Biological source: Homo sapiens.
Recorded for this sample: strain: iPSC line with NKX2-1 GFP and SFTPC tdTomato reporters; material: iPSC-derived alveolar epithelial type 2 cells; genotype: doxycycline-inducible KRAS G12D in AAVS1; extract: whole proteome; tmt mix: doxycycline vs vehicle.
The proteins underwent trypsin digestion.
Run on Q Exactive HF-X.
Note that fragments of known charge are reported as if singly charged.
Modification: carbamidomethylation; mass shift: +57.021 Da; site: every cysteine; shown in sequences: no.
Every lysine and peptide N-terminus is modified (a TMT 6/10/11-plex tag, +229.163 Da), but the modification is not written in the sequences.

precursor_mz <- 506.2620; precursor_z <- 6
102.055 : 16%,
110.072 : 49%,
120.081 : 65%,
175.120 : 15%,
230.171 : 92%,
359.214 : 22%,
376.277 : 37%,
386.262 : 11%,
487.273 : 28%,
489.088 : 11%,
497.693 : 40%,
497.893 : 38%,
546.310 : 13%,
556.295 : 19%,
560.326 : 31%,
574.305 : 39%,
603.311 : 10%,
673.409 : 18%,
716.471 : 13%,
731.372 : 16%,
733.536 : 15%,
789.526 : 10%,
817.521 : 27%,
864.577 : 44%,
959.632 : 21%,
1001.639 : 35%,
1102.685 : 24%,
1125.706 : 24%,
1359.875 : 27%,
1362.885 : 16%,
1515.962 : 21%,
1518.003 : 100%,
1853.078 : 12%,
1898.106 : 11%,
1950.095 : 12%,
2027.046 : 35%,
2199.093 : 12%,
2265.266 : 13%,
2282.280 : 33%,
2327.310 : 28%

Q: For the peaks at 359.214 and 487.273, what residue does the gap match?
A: The spacing of 128.059 matches glutamine (Q), whose residue mass is 128.059.

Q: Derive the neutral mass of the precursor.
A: The value is 3031.528 Da, the product of (m/z − 1.00728) and 6.

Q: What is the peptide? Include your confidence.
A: EQSIFGDHRDEEEETHMKK (99%)

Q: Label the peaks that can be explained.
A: 376.28 = y1, 733.54 = y2, 864.58 = y3, 1001.64 = y4, 1102.69 = y5, 2027.05 = y12, 2199.09 = y14, 359.21 = b1, 487.27 = b2, 574.31 = b3, 556.30 = b3-H2O, 546.31 = a3, 102.06 = immonium E, 110.07 = immonium H, 120.08 = immonium F, 230.17 = cleaved tag

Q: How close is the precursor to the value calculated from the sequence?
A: Error +0.2 ppm vs. calculated m/z 506.2619.

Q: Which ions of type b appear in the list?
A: b1, b2 and b3.

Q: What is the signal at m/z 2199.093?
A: The signal at m/z 2199.093 corresponds to y14, namely the last 14 residues (GDHRDEEEETHMKK), charge 1+.